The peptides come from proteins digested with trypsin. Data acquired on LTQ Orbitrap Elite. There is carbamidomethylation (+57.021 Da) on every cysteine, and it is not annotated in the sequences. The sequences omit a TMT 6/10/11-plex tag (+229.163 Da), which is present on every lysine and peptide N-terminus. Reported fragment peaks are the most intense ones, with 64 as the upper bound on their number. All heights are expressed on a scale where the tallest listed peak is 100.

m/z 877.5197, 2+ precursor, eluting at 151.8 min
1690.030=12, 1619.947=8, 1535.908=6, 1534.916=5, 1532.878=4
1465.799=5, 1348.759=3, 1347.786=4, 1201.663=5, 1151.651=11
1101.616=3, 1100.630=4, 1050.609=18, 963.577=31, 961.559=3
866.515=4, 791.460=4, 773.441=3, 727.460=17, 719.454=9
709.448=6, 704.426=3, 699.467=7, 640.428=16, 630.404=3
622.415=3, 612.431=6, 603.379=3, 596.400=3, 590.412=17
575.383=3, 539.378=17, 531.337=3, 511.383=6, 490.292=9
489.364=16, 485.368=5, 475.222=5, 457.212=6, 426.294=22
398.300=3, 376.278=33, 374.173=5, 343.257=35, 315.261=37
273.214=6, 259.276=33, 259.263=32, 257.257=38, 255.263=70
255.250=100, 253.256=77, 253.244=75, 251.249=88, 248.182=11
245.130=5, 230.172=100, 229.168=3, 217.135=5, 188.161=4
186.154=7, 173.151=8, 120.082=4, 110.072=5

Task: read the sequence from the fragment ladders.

From precursor m/z 877.5197 and charge 2+, the neutral mass comes to 1753.025 Da.

Take water plus a proton (19.018) as the start and read the y series from the C-terminus:
y1 376.278: +357.260 = K(+229.16)
y2 489.364: +113.086 = L/I
y3 590.412: +101.048 = T
y4 719.454: +129.042 = E
y6 963.577: +244.123 = a gap that may be F + P, or L/I + M (this step gives no order)
y7 1050.609: +87.032 = S
y8 1151.651: +101.042 = T
Spacing between the final y ion and MH+: 602.38 = a gap (residues unknown)

With a proton (1.007) as the starting point, the b ladder from the N-terminus reads:
b1 343.257: +342.250 = L/I with the terminal +229.16
b2 490.292: +147.035 = M(+15.99)
b3 603.379: +113.087 = L/I
b4 704.426: +101.047 = T
b5 791.460: +87.034 = S

That gives LM(ox)LTS{244.123}ETLK; these steps do not settle the rest. Mass does not tell L from I, so L stands for either.

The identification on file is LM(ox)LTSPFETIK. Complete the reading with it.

244.123 Da is PF, whose residues add up to 244.121.
Whole peptide: calculated 1753.010 Da, measured 1753.025.

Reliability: near certain, 99%
Ion assignments:
ion	m/z
y1	376.278
y2	489.364
y3	590.412
y4	719.454
y6	963.577
y7	1050.609
y8	1151.651
b1	343.257
b2	490.292
b3	603.379
b4	704.426
b5	791.460
y10-CH4SO	1347.786
b2-CH4SO	426.294
b3-CH4SO	539.378
b4-CH4SO	640.428
b5-CH4SO	727.460
b5-H2O	773.441
b8-CH4SO	1100.630
a1	315.261
a3	575.383
int PFE	374.173
int PFET	475.222
imm(F)	120.082
tag ion	230.172